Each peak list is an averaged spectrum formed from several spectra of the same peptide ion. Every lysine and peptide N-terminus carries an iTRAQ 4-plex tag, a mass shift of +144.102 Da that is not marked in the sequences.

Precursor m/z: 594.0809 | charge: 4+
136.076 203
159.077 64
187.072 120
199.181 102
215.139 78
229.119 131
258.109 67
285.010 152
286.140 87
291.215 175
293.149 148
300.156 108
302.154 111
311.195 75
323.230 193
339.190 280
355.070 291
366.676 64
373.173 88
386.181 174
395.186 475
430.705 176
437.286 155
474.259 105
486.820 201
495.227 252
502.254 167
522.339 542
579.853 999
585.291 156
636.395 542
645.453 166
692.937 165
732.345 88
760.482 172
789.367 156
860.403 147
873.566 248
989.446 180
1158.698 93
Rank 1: GHYTEGAELIDAVLDVVRK (firm)
Elemental formula: C100[13C]6H173N27[15N]2O32
Explained intensity: 91%
Bond coverage: 15 of 18
Organism: Plasmodium falciparum
Residues the ladder does not order: G1-H2, V16-R18
Ion assignments: 291.215 is y1+ | 645.453 is y4+ | 323.230 is y4++ | 760.482 is y5+ | 873.566 is y6+ | 437.286 is y6++ | 486.820 is y7++ | 522.339 is y8++ | 1158.698 is y9+ | 579.853 is y9++ | 636.395 is y10++ | 692.937 is y11++ | 339.190 is b2+ | 502.254 is b3+ | 302.154 is b4++ | 732.345 is b5+ | 366.676 is b5++ | 789.367 is b6+ | 395.186 is b6++ | 860.403 is b7+ | 430.705 is b7++ | 989.446 is b8+ | 495.227 is b8++ | 585.291 is b4-H2O+ | 293.149 is b4-H2O++ | 386.181 is b6-H2O++ | 311.195 is a2+ | 474.259 is a3+ | 159.077 is internal EG-CO | 187.072 is internal EG | 229.119 is internal ID | 258.109 is internal EGA | 286.140 is internal DAV | 300.156 is internal IDA | 136.076 is immonium Y

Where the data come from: Sample origin: Plasmodium falciparum. Fragmentation | HCD.